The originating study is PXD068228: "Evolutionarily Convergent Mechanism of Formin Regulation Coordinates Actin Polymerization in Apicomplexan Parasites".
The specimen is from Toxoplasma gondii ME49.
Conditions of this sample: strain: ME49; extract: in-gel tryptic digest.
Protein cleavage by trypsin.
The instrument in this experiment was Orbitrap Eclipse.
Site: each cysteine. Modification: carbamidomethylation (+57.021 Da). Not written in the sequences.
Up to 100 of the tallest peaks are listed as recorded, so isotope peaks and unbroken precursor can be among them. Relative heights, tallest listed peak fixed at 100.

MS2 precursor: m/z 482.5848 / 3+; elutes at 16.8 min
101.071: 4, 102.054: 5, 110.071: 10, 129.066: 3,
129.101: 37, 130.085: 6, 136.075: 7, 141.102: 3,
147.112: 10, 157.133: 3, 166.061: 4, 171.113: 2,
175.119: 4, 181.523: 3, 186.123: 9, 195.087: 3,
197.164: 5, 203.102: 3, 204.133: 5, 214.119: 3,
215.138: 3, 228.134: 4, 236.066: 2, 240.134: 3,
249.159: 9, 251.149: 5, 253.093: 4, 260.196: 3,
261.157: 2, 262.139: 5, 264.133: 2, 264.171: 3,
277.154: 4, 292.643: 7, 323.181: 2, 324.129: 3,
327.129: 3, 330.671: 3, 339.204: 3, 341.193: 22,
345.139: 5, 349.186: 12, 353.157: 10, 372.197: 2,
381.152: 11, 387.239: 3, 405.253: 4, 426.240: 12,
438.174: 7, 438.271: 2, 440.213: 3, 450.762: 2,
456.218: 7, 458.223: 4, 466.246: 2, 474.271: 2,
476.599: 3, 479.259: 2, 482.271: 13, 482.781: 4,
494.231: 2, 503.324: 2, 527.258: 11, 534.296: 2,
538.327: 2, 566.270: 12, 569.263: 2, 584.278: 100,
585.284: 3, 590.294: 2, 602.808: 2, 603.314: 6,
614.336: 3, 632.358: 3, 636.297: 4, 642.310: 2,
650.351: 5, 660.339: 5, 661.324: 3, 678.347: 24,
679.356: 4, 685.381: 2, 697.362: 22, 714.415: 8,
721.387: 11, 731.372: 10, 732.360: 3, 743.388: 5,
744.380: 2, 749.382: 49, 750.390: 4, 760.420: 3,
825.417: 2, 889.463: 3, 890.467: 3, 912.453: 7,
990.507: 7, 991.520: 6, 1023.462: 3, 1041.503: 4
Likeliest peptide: KYIESGALGADHGK
Chance of being right: 99%
Other candidates: -
Modified residues: none | Error: +1.1 ppm | Intensity explained: 72% | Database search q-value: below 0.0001 | From protein: H(+)-exporting diphosphatase (TGME49_248670, A0A125YR49) | Organism: Toxoplasma gondii | Measured neutral mass: 1444.733 Da | Order not fixed by the main ion series: K1-I3
Ion assignments: [(101.071, "int. GA-CO"), (102.054, "Imm-E"), (110.071, "Imm-H"), (129.066, "int. GA"), (129.101, "y1-H2O"), (130.085, "y1-NH3"), (136.075, "Imm-Y"), (147.112, "y1"), (171.113, "int. LG"), (186.123, "y2-H2O"), (195.087, "int. HG"), (204.133, "y2"), (249.159, "int. YI-CO"), (253.093, "int. DH"), (264.133, "y5²⁺"), (264.171, "a2"), (277.154, "int. YI"), (292.643, "y6²⁺"), (323.181, "y3-H2O"), (324.129, "int. ADH"), (330.671, "b6-H2O²⁺"), (341.193, "y3"), (345.139, "int. ESGA"), (349.186, "y7²⁺"), (381.152, "int. GADH"), (387.239, "b3-H2O"), (405.253, "b3"), (456.218, "y4"), (527.258, "y5"), (534.296, "b4"), (566.270, "y6-H2O"), (584.278, "y6"), (585.284, "y6+i"), (603.314, "b5-H2O"), (650.351, "a6"), (660.339, "b6-H2O"), (661.324, "b6-NH3"), (678.347, "b6"), (679.356, "b6+i"), (697.362, "y7"), (721.387, "a7"), (731.372, "b7-H2O"), (732.360, "b7-NH3"), (749.382, "b7"), (750.390, "b7+i"), (825.417, "y9"), (912.453, "y10"), (1041.503, "y11")]